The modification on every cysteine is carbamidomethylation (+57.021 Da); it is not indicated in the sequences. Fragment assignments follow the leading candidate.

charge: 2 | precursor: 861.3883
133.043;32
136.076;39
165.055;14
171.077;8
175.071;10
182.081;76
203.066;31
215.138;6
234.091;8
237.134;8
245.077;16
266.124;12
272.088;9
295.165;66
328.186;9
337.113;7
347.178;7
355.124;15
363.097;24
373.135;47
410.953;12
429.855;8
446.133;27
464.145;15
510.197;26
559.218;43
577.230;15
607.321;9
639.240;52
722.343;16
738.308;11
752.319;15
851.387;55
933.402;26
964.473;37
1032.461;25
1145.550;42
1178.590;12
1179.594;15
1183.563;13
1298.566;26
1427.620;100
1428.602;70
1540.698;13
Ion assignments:
  182.08 y1+ +Y
  295.17 y2+ +L
  933.40 y7+
  1032.46 y8+ +V
  1145.55 y9+ +L
  203.07 b2+ +SD
  363.10 b3+ +C
  464.15 b4+ +T
  577.23 b5+ +I
  1298.57 b11+
  1427.62 b12+ +E
  1540.70 b13+ +L
  446.13 b4-H2O+
  559.22 b5-H2O+
  175.07 a2+
  215.14 int TI
  237.13 int VH
  245.08 int ED
  266.12 int HQ
  355.12 int QED-H2O
  373.14 int QED
  510.20 int HQED
  133.04 immonium C(cam)
  136.08 immonium Y
Candidate: SDCTILVHQEDELY
Probability: 99%
Elemental formula: C73H112N18O28S
Monoisotopic mass: 1720.7614 Da
Explained intensity: 66%
Backbone bonds with an ion: 9 of 13
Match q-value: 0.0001
Observed mass: 1720.762 Da
Residues the ladder does not order: S1-D2, H8-D11

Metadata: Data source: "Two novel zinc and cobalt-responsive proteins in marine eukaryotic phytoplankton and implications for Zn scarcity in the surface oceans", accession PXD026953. Digest: trypsin. Analysis was carried out on Q Exactive.